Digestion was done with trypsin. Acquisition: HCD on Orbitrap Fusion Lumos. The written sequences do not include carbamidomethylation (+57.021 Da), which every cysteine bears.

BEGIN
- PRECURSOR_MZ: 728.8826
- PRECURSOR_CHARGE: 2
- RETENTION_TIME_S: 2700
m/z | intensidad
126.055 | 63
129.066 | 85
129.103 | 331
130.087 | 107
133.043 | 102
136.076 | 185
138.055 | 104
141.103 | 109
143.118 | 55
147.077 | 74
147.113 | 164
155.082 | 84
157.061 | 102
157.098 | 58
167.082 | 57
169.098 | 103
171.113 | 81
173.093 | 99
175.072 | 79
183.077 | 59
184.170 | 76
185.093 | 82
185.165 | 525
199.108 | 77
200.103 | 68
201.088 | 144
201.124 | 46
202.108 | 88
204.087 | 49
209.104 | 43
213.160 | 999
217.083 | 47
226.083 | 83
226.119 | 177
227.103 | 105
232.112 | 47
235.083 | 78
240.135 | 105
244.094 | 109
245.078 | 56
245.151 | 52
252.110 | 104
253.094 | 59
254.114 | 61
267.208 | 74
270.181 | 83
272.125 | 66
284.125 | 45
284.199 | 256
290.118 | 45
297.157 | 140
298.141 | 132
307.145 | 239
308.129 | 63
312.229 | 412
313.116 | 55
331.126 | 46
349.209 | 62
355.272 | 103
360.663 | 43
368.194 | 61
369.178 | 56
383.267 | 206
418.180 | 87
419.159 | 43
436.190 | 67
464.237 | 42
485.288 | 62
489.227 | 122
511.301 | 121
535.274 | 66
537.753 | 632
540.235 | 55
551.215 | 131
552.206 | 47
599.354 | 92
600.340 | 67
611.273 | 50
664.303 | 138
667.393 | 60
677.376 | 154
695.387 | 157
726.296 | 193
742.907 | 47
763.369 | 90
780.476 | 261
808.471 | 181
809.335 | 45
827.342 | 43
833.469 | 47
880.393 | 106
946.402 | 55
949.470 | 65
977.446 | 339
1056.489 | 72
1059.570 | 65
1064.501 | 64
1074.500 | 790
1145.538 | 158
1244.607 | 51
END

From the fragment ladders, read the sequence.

The precursor sits at m/z 728.8826 with charge 2+, so the neutral mass is 1455.751 Da.

y ladder, read from the C-terminal end, beginning with water plus a proton (19.018):
y1 147.113: +128.095 = K
y3 349.209: +202.096 = a mass that would fit A + M, or T + T
y4 464.237: +115.028 = tentatively D
y5 535.274: +71.037 = A
y ion 880.393: +345.119 = an unresolved gap
y ion 977.446: +97.053 = P
y ion 1074.500: +97.054 = P
y ion 1145.538: +71.038 = A
y ion 1244.607: +99.069 = V
Intact peptide (MH+) less the final y ion: 212.15 = a mass that would fit L/I + V

b ladder (N-terminus first), start = proton (1.007):
b2 213.160: +212.153 = a mass that would fit L/I + V
b3 312.229: +99.069 = V
b4 383.267: +71.038 = A

These steps get as far as [212.153]VAPP[345.119]A[115.028][202.096]K, leaving the gaps open.

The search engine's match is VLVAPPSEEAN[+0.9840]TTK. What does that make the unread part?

212.153 = VL (calculated 212.152)
345.119 = SEE (calculated 345.117)
115.028 = N[+0.9840] (calculated 115.027)
202.096 = TT (calculated 202.095)
The peptide's calculated mass is 1455.746 Da.

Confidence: confident, 98%
What each peak is: 129.103 -> y1-H2O | 130.087 -> y1-NH3 | 141.103 -> int(AP-CO) | 143.118 -> int(VA-CO) | 147.113 -> y1 | 157.098 -> int(PS-CO) | 167.082 -> int(PS-H2O) | 169.098 -> int(AP) | 171.113 -> int(VA) | 173.093 -> int(EA-CO) | 183.077 -> int(EA-H2O) | 185.093 -> int(PS) | 185.165 -> a2 | 201.088 -> int(EA) | 213.160 -> b2 | 217.083 -> int(SE) | 284.199 -> int(LVA) | 312.229 -> b3 | 349.209 -> y3 | 355.272 -> a4 | 383.267 -> b4 | 464.237 -> y4 | 489.227 -> y9²⁺ | 535.274 -> y5 | 537.753 -> y10²⁺ | 540.235 -> int(PPSEE) | 611.273 -> int(PPSEEA) | 880.393 -> y8 | 977.446 -> y9 | 1056.489 -> y10-H2O | 1074.500 -> y10 | 1145.538 -> y11 | 1244.607 -> y12